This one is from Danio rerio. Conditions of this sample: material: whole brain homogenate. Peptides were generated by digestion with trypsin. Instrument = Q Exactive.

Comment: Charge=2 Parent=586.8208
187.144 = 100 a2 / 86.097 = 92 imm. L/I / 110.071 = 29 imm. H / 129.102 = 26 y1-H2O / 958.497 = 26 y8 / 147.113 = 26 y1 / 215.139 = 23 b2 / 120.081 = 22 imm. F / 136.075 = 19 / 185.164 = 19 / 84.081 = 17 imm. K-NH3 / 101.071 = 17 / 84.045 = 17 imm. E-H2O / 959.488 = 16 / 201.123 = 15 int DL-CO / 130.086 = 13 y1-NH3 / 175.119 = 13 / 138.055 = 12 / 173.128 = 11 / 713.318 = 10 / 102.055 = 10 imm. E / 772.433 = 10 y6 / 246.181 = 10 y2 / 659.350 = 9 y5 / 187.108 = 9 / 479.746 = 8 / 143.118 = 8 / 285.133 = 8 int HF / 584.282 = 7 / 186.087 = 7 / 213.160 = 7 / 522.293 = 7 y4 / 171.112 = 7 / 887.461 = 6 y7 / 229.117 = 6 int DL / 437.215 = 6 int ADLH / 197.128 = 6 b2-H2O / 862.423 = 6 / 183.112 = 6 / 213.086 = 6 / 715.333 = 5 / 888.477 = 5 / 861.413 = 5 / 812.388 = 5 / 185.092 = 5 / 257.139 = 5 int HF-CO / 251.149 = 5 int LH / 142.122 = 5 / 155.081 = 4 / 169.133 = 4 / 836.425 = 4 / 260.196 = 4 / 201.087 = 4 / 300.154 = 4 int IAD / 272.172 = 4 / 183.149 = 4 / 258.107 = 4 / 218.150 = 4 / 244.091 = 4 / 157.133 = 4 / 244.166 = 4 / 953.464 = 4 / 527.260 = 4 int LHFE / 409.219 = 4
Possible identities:
1. TIADLHFEVK [0.99]
Modifications: none; Formula: C54H85N13O16; Mass error: +2.8 ppm; Bonds covered: 7 of 9; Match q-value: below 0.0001; Protein: Titin isoform X1 (ttn.1, A0AC58GHJ4); Protein positions: 14948-14957; Taxon: Danio rerio; Precursor neutral mass: 1171.627 Da; Order not fixed by the main ion series: T1-I2, F7-E8